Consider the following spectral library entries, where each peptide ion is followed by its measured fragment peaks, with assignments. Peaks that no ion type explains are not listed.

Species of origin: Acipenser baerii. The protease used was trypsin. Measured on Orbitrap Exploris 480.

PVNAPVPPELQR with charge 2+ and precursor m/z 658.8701
158.094  2 y1-NH3
169.132  23 a2
175.118  2 y1
197.128  14 b2
311.171  26 b3
354.214  6 a4
365.182  3 b4-NH3
370.208  9 y6²⁺
382.208  17 b4
416.258  2 y3
479.260  3 b5
739.410  43 y6
935.531  100 y8
1006.568  15 y9
1120.611  32 y10
Assignment confidence: very high, 99%